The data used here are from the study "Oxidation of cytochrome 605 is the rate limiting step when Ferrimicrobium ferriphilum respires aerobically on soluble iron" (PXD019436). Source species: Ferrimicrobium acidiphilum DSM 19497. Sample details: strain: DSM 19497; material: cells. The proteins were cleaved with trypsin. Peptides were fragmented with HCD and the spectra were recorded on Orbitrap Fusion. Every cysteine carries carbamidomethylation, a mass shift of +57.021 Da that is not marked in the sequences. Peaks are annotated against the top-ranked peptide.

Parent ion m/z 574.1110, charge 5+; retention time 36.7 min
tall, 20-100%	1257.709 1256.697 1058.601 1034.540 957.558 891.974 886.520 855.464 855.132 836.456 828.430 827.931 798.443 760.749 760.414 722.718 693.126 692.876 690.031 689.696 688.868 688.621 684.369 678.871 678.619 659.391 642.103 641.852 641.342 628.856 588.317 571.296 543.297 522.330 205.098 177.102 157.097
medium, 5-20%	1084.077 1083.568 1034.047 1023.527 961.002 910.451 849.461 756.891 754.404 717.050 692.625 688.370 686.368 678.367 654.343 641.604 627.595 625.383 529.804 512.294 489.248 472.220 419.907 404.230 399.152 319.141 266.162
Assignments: 855.464: y23+++ M+1, 760.749: y20+++ M+1, 828.430: y15++ M+1, 827.931: y15++, 628.856: y11++, 760.414: y20+++, 722.718: y19+++, 690.031: y18+++ M+1, 855.132: y23+++, 659.391: y5, 886.520: y7, 588.317: b6, 957.558: y8, 689.696: y18+++, 1058.601: y9, 684.369: b7-NH3, 522.330: y4, 1257.709: y11 M+1, 571.296: b6-NH3, 891.974: y16++, 1256.697: y11, 157.097: b2, 1034.540: y18++ M+1, 529.804: y9++, 1084.077: y19++ M+1, 1034.047: y18++, 319.141: internal FGN, 686.368: y12++, 399.152: internal PAN(+0.98)D, 1083.568: y19++
Suggested sequence: VGFGNIIVFHKPAN(+0.98)DPTTANIHYLVK
Confidence: 0.95
Next best: none close
Monoisotopic mass: 2865.5177 Da | Error: +0.3 ppm | Explained intensity: 59% | Cleavages seen: 14 of 25 | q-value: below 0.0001 | Protein's organism: Ferrimicrobium acidiphilum | Neutral mass: 2865.519 Da | Order not shown by the fragments: V1-G2, G4-I6, F9-H10, P12-N14, P16-T17, N20-I21, Y23-K26